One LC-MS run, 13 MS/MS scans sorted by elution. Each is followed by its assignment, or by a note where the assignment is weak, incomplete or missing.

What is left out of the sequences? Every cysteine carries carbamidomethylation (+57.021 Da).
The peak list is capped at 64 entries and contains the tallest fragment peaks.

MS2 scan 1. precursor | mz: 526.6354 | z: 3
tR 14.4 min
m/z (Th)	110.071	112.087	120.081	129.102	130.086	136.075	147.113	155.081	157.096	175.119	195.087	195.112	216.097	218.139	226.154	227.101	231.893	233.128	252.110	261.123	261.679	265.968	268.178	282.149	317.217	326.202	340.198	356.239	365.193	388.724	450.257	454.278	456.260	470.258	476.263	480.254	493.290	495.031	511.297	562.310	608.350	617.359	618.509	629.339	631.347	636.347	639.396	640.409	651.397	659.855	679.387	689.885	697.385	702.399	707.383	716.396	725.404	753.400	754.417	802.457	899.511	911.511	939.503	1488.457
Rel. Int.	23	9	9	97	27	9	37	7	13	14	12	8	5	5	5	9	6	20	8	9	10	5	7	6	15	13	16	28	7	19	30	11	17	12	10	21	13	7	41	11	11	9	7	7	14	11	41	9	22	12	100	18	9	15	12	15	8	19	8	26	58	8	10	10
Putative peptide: AKRPPEPYKGHGIK
Reliability: secure, 99%
Monoisotopic mass: 1576.8838 Da
Bonds covered: 10 of 13
Peaks accounted for:
* 147.113 = y1+
* 317.217 = y3+
* 454.278 = y4+
* 511.297 = y5+
* 639.396 = y6+
* 802.457 = y7+
* 899.511 = y8+
* 450.257 = y8++
* 689.885 = y12++
* 356.239 = b3+
* 679.387 = b6+
* 340.198 = b6++
* 388.724 = b7++
* 939.503 = b8+
* 470.258 = b8++
* 631.347 = b11++
* 659.855 = b12++
* 716.396 = b13++
* 129.102 = y1-H2O+
* 130.086 = y1-NH3+
* 707.383 = b13-H2O++
* 651.397 = a6+
* 911.511 = a8+
* 195.087 = GH internal
* 195.112 = PP internal
* 227.101 = PE internal
* 233.128 = PY-CO internal
* 252.110 = GHG internal
* 261.123 = PY internal
* 365.193 = GHGI internal
* 480.254 = RPPE internal
* 110.071 = imm(H)
* 112.087 = imm(R-NH3)
* 136.075 = imm(Y)

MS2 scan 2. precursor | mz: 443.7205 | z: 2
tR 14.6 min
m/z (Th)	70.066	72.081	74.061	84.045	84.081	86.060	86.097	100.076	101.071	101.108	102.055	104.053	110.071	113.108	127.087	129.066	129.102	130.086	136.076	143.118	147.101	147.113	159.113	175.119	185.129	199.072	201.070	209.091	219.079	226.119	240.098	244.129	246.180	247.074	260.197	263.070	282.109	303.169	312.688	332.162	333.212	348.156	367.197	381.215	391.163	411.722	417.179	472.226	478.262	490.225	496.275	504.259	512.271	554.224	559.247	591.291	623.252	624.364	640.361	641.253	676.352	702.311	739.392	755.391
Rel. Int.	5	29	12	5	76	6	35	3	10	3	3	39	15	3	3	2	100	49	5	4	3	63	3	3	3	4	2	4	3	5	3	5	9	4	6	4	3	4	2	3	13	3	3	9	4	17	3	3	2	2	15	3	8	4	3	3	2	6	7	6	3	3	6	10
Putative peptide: M[+15.9949]DKYSVK
Reliability: secure, 99%
Monoisotopic mass: 885.4266 Da
Bonds covered: 6 of 6
Peaks accounted for:
* 147.113 = y1+
* 246.180 = y2+
* 333.212 = y3+
* 496.275 = y4+
* 624.364 = y5+
* 312.688 = y5++
* 739.392 = y6+
* 263.070 = b2+
* 391.163 = b3+
* 554.224 = b4+
* 641.253 = b5+
* 129.102 = y1-H2O+
* 130.086 = y1-NH3+
* 478.262 = y4-H2O+
* 199.072 = b2-CH4SO+
* 490.225 = b4-CH4SO+
* 623.252 = b5-H2O+
* 411.722 = precursor-CH4SO++
* 72.081 = imm(V)
* 84.081 = imm(K-NH3)
* 101.108 = imm(K)
* 104.053 = imm(M)
* 136.076 = imm(Y)

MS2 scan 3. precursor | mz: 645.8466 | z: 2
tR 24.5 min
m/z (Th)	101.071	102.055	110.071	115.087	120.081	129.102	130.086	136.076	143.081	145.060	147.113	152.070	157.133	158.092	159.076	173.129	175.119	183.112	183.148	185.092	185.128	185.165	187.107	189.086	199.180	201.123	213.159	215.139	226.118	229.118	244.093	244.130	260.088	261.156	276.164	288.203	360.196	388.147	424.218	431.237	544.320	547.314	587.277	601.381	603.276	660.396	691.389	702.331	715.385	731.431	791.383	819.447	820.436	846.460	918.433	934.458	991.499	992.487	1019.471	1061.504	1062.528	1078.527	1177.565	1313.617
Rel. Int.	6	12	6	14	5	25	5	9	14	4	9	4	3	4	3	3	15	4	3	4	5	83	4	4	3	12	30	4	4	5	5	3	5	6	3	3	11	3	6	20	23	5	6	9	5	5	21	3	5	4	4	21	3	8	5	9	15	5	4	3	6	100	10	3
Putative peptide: IVSGDQFIAGGAR
Reliability: secure, 99%
Monoisotopic mass: 1289.6728 Da
Bonds covered: 8 of 12
Peaks accounted for:
* 175.119 = y1+
* 360.196 = y4+
* 431.237 = y5+
* 544.320 = y6+
* 691.389 = y7+
* 819.447 = y8+
* 991.499 = y10+
* 1078.527 = y11+
* 213.159 = b2+
* 158.092 = y1-NH3+
* 1061.504 = y11-NH3+
* 185.165 = a2+
* 145.060 = SG internal
* 157.133 = IA-CO internal
* 185.128 = IA internal
* 187.107 = VS internal
* 226.118 = VSG-H2O internal
* 244.093 = DQ internal
* 244.130 = VSG internal
* 260.088 = SGD internal
* 388.147 = SGDQ internal
* 101.071 = imm(Q)
* 120.081 = imm(F)

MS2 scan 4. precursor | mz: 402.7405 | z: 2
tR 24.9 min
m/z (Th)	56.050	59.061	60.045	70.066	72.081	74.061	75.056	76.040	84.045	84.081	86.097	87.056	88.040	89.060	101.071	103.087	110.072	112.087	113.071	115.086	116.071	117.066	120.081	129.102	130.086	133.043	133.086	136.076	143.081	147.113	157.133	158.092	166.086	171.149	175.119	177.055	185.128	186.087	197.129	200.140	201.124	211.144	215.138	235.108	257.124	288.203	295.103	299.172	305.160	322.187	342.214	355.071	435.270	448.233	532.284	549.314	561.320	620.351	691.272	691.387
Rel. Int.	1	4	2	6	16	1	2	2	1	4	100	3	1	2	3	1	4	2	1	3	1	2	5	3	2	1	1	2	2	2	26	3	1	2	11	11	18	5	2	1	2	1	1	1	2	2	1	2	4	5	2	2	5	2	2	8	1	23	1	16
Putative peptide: LAANIFR
Reliability: secure, 99%
Monoisotopic mass: 803.4654 Da
Bonds covered: 6 of 6
Peaks accounted for:
* 175.119 = y1+
* 322.187 = y2+
* 435.270 = y3+
* 549.314 = y4+
* 620.351 = y5+
* 691.387 = y6+
* 185.128 = b2+
* 158.092 = y1-NH3+
* 305.160 = y2-NH3+
* 532.284 = y4-NH3+
* 157.133 = a2+
* 115.086 = AA-CO internal
* 143.081 = AA internal
* 186.087 = AN internal
* 257.124 = AAN internal
* 299.172 = ANI internal
* 86.097 = imm(L/I)
* 87.056 = imm(N)
* 112.087 = imm(R-NH3)
* 120.081 = imm(F)

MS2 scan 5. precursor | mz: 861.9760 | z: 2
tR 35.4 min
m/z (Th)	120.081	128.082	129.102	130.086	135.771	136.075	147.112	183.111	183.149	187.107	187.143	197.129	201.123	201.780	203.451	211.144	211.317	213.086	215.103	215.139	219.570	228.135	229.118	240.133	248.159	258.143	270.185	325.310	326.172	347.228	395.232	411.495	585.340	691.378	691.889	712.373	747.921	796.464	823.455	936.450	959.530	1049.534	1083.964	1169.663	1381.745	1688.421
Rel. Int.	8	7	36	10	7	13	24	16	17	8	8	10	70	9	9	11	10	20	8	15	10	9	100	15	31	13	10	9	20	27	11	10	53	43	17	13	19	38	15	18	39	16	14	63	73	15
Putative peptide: EVLPDPIYHNVVVTK
Reliability: secure, 99%
Monoisotopic mass: 1721.9352 Da
Bonds covered: 8 of 14
Peaks accounted for:
* 147.112 = y1+
* 248.159 = y2+
* 347.228 = y3+
* 796.464 = y7+
* 959.530 = y8+
* 1169.663 = y10+
* 585.340 = y10++
* 1381.745 = y12+
* 691.378 = y12++
* 747.921 = y13++
* 229.118 = b2+
* 129.102 = y1-H2O+
* 130.086 = y1-NH3+
* 201.123 = a2+
* 183.149 = LP-CO internal
* 211.144 = LP internal
* 213.086 = PD internal
* 326.172 = LPD internal
* 136.075 = imm(Y)

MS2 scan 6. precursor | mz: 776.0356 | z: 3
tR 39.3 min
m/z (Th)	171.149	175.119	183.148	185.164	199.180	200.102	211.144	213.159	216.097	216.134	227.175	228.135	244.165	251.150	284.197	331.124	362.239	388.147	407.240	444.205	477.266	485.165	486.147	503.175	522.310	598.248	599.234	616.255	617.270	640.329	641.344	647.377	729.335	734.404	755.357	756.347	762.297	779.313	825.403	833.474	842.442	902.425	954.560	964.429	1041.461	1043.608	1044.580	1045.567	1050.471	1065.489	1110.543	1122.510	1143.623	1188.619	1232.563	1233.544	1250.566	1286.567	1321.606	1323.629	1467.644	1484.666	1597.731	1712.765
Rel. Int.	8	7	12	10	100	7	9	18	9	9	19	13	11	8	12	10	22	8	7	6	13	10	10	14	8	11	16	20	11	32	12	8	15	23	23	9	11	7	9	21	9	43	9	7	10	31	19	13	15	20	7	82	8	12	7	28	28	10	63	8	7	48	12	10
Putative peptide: IIGDNTDLYAQGYFDYDSKK
Reliability: secure, 99%
Monoisotopic mass: 2325.0801 Da
Bonds covered: 15 of 19
Peaks accounted for:
* 362.239 = y3+
* 477.266 = y4+
* 640.329 = y5+
* 755.357 = y6+
* 902.425 = y7+
* 1065.489 = y8+
* 1122.510 = y9+
* 1250.566 = y10+
* 1321.606 = y11+
* 1484.666 = y12+
* 1712.765 = y14+
* 964.429 = y16++
* 1050.471 = y18++
* 227.175 = b2+
* 284.197 = b3+
* 729.335 = b7+
* 1232.563 = y10-H2O+
* 1233.544 = y10-NH3+
* 617.270 = y10-NH3++
* 1467.644 = y12-NH3+
* 1041.461 = y18-H2O++
* 825.403 = b8-NH3+
* 199.180 = a2+
* 200.102 = AQ internal
* 216.097 = NT internal
* 216.134 = SK internal
* 331.124 = DNT internal
* 388.147 = GDNT internal
* 444.205 = NTDL internal

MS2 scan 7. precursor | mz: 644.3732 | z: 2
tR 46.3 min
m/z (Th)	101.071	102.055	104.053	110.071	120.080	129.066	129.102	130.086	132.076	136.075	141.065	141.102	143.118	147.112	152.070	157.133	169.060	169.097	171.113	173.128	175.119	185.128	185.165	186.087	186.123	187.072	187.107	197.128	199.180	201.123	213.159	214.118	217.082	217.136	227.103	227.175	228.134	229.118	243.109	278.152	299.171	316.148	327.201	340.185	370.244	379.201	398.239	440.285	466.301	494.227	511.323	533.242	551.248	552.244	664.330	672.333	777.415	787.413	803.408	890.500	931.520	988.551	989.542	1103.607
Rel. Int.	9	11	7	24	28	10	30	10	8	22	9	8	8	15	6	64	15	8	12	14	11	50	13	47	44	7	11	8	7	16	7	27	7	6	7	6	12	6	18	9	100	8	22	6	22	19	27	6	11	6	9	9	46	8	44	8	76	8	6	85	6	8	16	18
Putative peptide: ALNVILLGDTMK
Reliability: secure, 99%
Monoisotopic mass: 1286.7268 Da
Bonds covered: 10 of 11
Peaks accounted for:
* 147.112 = y1+
* 278.152 = y2+
* 379.201 = y3+
* 494.227 = y4+
* 551.248 = y5+
* 664.330 = y6+
* 777.415 = y7+
* 890.500 = y8+
* 1103.607 = y10+
* 185.128 = b2+
* 299.171 = b3+
* 398.239 = b4+
* 511.323 = b5+
* 129.102 = y1-H2O+
* 130.086 = y1-NH3+
* 533.242 = y5-H2O+
* 157.133 = a2+
* 370.244 = a4+
* 143.118 = LG-CO internal
* 171.113 = LG internal
* 185.165 = VI-CO internal
* 186.123 = NV-CO internal
* 199.180 = IL-CO internal
* 213.159 = VI internal
* 214.118 = NV internal
* 217.082 = DT internal
* 227.175 = IL internal
* 228.134 = LN internal
* 327.201 = LNV internal
* 440.285 = LNVI internal
* 104.053 = imm(M)

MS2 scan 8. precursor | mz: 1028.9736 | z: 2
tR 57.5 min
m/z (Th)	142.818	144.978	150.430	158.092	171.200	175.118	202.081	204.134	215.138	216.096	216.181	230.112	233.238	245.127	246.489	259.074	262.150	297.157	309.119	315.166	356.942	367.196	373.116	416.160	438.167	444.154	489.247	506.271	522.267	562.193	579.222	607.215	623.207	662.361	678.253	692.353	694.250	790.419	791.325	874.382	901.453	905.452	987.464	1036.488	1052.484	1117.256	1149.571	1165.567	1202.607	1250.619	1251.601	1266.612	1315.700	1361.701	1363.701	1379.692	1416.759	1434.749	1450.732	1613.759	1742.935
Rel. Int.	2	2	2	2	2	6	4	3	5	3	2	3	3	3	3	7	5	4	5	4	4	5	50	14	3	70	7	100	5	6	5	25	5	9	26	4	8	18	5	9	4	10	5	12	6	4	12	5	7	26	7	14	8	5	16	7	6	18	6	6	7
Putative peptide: [-17.0265]-QM[+15.9949]NAYALTLM[+15.9949]DQGVPFSR
Reliability: secure, 99%
Monoisotopic mass: 2055.9394 Da
Bonds covered: 14 of 17
Peaks accounted for:
* 175.118 = y1+
* 262.150 = y2+
* 506.271 = y4+
* 662.361 = y6+
* 790.419 = y7+
* 905.452 = y8+
* 1052.484 = y9+
* 1165.567 = y10+
* 1266.612 = y11+
* 1379.692 = y12+
* 1450.732 = y13+
* 259.074 = b2+
* 373.116 = b3+
* 444.154 = b4+
* 607.215 = b5+
* 678.253 = b6+
* 158.092 = y1-NH3+
* 245.127 = y2-NH3+
* 489.247 = y4-NH3+
* 1202.607 = y11-CH4SO+
* 1315.700 = y12-CH4SO+
* 309.119 = b3-CH4SO+
* 874.382 = b8-H2O+
* 987.464 = b9-H2O+
* 416.160 = a4+
* 579.222 = a5+
* 215.138 = LT internal

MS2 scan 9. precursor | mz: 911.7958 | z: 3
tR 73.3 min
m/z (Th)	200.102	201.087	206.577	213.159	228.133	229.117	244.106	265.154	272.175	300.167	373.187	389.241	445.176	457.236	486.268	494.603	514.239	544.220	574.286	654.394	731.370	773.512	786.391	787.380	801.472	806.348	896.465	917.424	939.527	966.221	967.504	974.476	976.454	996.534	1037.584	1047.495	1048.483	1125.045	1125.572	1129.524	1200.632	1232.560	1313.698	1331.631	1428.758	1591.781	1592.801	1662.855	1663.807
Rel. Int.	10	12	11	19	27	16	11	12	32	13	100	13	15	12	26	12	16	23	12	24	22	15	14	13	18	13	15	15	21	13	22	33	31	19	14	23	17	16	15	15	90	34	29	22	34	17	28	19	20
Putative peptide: SVWIIGGDGWAYDIGFGGLDHVLASK
Reliability: probable, 90%
Monoisotopic mass: 2732.3599 Da
Bonds covered: 10 of 25
Peaks accounted for:
* 654.394 = y6+
* 939.527 = y9+
* 996.534 = y10+
* 1200.632 = y12+
* 1313.698 = y13+
* 1428.758 = y14+
* 1591.781 = y15+
* 1662.855 = y16+
* 373.187 = b3+
* 486.268 = b4+
* 228.133 = IGG internal

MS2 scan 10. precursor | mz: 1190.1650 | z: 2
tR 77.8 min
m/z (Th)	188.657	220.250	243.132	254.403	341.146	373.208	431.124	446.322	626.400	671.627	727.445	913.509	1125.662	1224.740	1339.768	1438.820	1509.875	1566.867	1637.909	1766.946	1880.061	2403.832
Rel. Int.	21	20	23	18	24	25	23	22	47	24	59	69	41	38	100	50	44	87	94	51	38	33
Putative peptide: ASEIVLEAGAVDVLVADTPQLLR
Reliability: secure, 99%
Monoisotopic mass: 2378.3057 Da
Bonds covered: 12 of 22
Peaks accounted for:
* 626.400 = y5+
* 727.445 = y6+
* 913.509 = y8+
* 1125.662 = y10+
* 1224.740 = y11+
* 1339.768 = y12+
* 1438.820 = y13+
* 1509.875 = y14+
* 1566.867 = y15+
* 1637.909 = y16+
* 1766.946 = y17+
* 1880.061 = y18+
* 243.132 = EI internal

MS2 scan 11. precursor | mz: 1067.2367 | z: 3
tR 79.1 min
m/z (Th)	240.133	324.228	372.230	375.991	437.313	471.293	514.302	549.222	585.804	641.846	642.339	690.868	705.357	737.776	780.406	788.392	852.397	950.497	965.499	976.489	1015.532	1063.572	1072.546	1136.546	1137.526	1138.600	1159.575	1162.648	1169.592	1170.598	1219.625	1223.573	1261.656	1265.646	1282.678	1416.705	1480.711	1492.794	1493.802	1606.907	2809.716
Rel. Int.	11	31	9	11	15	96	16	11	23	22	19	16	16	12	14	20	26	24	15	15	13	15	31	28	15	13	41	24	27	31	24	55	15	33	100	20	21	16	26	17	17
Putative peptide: IGFPVANIEDNIPLLIGSISGNIM[+15.9949]SM[+15.9949]PNLK
Reliability: probable, 90%
Monoisotopic mass: 3198.6669 Da
Bonds covered: 9 of 29
Peaks accounted for:
* 471.293 = y4+
* 705.357 = y6+
* 852.397 = y7+
* 1136.546 = y10+
* 1223.573 = y11+
* 1480.711 = y14+
* 514.302 = b5+
* 1493.802 = b14+
* 1606.907 = b15+
* 1015.532 = y9-CH4SO+
* 1072.546 = y10-CH4SO+
* 1159.575 = y11-CH4SO+
* 788.392 = y15-H2O++
* 950.497 = y18-NH3++
* 1063.572 = y20-H2O++
* 1265.646 = b12-H2O+
* 324.228 = IPL internal
* 437.313 = IPLL internal

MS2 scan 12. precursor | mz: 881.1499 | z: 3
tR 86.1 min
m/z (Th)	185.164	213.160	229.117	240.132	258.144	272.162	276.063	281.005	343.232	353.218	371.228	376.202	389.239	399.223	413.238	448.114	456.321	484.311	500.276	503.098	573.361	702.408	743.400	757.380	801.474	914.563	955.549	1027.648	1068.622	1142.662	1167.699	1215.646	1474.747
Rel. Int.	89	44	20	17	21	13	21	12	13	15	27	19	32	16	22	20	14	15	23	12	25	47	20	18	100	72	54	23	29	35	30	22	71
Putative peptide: IVTGLVEKDLVGDCDLIVEAILEK
Reliability: secure, 99%
Monoisotopic mass: 2640.4296 Da
Bonds covered: 13 of 23
Peaks accounted for:
* 389.239 = y3+
* 573.361 = y5+
* 702.408 = y6+
* 801.474 = y7+
* 914.563 = y8+
* 1027.648 = y9+
* 1142.662 = y10+
* 1474.747 = y13+
* 213.160 = b2+
* 371.228 = b4+
* 484.311 = b5+
* 955.549 = b9+
* 1068.622 = b10+
* 1167.699 = b11+
* 258.144 = y2-H2O+
* 353.218 = b4-H2O+
* 185.164 = a2+
* 343.232 = a4+
* 456.321 = a5+
* 229.117 = VE internal
* 272.162 = TGL internal
* 276.063 = DC internal
* 399.223 = GLVE internal
* 413.238 = IVEA internal
* 448.114 = GDCD internal

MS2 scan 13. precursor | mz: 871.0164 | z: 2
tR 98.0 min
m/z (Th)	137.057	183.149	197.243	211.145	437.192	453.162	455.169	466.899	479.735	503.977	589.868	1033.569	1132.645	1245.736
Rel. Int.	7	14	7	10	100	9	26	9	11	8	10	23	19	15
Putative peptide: ALTPLIVDLFEQILR
Reliability: uncertain, 60%
Close rivals: something unlisted (uncertain, 40%)
Peaks accounted for:
* 1033.569 = y8+
* 1132.645 = y9+
* 1245.736 = y10+

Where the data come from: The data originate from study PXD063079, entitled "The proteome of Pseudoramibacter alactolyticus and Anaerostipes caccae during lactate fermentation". Species listed for the study: Anaerostipes caccae and Pseudoramibacter alactolyticus. The sample: material: cells; time: mid-exponential phase. The protein sample was treated with trypsin for digestion. Acquired on Q Exactive with HCD.